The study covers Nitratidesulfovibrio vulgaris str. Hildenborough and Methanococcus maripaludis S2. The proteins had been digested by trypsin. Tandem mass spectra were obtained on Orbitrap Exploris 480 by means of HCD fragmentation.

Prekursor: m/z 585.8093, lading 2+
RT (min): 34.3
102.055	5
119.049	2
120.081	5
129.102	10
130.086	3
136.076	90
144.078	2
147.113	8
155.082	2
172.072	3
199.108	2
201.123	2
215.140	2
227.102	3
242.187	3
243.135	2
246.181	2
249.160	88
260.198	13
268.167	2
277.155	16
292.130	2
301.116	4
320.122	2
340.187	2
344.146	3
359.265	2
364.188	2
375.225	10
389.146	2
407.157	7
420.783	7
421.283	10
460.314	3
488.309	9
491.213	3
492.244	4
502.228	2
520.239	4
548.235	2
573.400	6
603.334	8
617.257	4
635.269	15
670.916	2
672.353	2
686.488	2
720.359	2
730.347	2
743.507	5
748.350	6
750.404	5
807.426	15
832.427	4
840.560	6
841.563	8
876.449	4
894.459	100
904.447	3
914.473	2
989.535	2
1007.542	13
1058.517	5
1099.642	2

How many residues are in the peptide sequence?
The peptide has 10 residues.

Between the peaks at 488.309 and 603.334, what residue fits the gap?
With a residue mass of 115.027, aspartate (D) matches the gap of 115.025.

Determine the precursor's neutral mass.
Evaluating 2 × (m/z − 1.00728) gives 1169.604 Da.

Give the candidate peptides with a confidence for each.
YLSGFDLDLK 0.99

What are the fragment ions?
{"y1": 147.113, "y2": 260.198, "y3": 375.225, "y4": 488.309, "y5": 603.334, "y6": 750.404, "y7": 807.426, "y8": 894.459, "y9": 1007.542, "b2": 277.155, "b3": 364.188, "y1-H2O": 129.102, "y1-NH3": 130.086, "y2-H2O": 242.187, "y8-H2O": 876.449, "y9-H2O": 989.535, "a2": 249.160, "internal-LS": 201.123, "internal-SGF": 292.130, "internal-GFD": 320.122, "internal-DLD": 344.146, "internal-SGFD": 407.157, "internal-FDLD": 491.213, "imm. F": 120.081, "imm. Y": 136.076}
Probable second peptide in the scan: NGELKIEEPGLLTLVK, 3+, precursor 585.01. Ions: b2 172.072, y2 246.181, b3 301.116, y3 359.265, y4 460.314, y5 573.400, y7 743.507, y8 840.560